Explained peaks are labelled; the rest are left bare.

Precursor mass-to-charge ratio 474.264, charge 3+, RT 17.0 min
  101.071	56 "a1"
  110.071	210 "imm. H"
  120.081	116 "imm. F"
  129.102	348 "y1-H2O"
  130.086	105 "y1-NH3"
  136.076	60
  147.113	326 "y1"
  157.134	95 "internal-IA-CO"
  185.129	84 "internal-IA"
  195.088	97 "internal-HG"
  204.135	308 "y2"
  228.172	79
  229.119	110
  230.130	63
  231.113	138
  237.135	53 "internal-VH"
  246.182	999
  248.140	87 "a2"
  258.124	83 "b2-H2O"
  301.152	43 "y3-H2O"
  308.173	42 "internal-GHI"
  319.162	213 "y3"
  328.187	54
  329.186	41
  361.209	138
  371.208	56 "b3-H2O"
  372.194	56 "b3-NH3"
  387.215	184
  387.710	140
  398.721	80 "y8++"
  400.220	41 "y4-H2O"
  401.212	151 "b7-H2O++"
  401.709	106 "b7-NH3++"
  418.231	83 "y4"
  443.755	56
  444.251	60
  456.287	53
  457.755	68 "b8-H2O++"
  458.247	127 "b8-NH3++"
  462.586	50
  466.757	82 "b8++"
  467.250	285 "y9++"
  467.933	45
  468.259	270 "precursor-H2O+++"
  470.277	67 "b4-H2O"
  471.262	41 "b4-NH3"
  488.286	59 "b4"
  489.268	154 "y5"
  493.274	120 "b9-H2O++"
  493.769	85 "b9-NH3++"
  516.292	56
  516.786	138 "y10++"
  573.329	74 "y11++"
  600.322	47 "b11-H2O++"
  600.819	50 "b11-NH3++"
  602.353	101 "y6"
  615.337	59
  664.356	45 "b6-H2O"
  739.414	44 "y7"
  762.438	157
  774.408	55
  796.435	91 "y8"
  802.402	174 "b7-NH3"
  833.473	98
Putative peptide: QFIVHGHIAVN[Deamidated]GK
Confidence: 99%
Molecular formula: C65H101N19O17; Calculated mass: 1419.7623 Da; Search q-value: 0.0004; Observed mass: 1419.770 Da; Stretches of unproven order: Q1-F2

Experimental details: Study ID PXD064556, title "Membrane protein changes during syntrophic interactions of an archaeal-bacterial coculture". Organisms in this study: Nitratidesulfovibrio vulgaris str. Hildenborough and Methanococcus maripaludis S2. Sample details: treatment: monoculture; material: whole cells; medium: CCMA medium, anaerobic, 37 °C; time: stationary phase. Enzymatic digestion was performed using trypsin. Mass spectrometer: Orbitrap Exploris 480. Fragmentation method: HCD.